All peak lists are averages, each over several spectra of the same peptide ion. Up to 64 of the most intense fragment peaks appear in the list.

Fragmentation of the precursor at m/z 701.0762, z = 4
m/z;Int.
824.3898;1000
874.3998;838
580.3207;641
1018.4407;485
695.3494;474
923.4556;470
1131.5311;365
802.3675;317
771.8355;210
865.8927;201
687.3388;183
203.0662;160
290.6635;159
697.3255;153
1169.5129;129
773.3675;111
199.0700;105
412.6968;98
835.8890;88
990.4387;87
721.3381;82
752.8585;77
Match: SDQSRLDSELKNMQDMVEDYRNK (secure)
PTMs: none | Formula: C113H185N35O44S2 | Intensity explained: 93% | Bond coverage: 13 of 22 | From protein: Keratin, type II cytoskeletal 1 (KRT1, P04264) | Species: Homo sapiens
Peak assignments: [(580.3207, "y4"), (290.6635, "y4(2+)"), (695.3494, "y5"), (824.3898, "y6"), (412.6968, "y6(2+)"), (923.4556, "y7"), (1169.5129, "y9"), (771.8355, "y12(2+)"), (835.8890, "y13(2+)"), (203.0662, "b2"), (687.3388, "b6"), (802.3675, "b7"), (1018.4407, "b9"), (1131.5311, "b10"), (752.8585, "b13(2+)"), (874.3998, "b15(2+)"), (865.8927, "b15-17(2+)"), (990.4387, "a9")]

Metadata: This sample is of Homo sapiens origin. Fragmented using HCD.